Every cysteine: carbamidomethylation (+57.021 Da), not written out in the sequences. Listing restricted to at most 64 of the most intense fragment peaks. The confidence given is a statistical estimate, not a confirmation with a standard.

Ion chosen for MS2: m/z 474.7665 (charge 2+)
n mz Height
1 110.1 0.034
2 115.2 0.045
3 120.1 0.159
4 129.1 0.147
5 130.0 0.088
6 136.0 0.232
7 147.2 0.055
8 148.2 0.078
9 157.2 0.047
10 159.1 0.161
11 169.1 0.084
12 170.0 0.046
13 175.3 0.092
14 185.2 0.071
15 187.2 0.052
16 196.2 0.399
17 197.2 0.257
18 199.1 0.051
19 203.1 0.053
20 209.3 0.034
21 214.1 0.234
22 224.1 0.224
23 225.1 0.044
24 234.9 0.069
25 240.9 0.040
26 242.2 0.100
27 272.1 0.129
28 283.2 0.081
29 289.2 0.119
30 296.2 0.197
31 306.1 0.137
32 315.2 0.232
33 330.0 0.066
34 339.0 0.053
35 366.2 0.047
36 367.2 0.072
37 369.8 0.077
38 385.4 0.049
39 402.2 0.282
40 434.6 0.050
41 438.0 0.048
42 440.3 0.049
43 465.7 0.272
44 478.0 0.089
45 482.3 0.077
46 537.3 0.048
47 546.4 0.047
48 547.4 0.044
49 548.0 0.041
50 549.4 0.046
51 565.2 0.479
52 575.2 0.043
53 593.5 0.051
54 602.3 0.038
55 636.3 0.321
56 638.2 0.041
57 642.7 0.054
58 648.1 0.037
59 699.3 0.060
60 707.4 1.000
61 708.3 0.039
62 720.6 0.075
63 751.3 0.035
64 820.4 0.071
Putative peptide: QLAAYINR
Chance of being right: 0.99
Chemical formula: C42H69N13O12; Theoretical neutral mass: 947.5189 Da; Precursor mass error: -0.4 ppm; Matched intensity: 53%; Neutral mass: 947.518 Da
Fragment annotation:
* 175.3 = y(1)
* 289.2 = y(2)
* 402.2 = y(3)
* 565.2 = y(4)
* 283.2 = y(4)^2
* 636.3 = y(5)
* 707.4 = y(6)
* 820.4 = y(7)
* 242.2 = b(2)
* 157.2 = y(1)-H2O
* 272.1 = y(2)-NH3
* 224.1 = b(2)-H2O
* 296.2 = b(3)-NH3
* 366.2 = b(4)-H2O
* 367.2 = b(4)-NH3
* 214.1 = a(2)
* 465.7 = precursor-H2O^2
* 136.0 = Y immonium
* 708.3 = y(6) isotope

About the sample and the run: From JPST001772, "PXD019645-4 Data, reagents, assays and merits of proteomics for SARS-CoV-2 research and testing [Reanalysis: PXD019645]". Cleavage enzyme: trypsin. Analysis was carried out on Orbitrap Fusion Lumos. Fragments were measured at unit resolution, so match them within 0.5 m/z.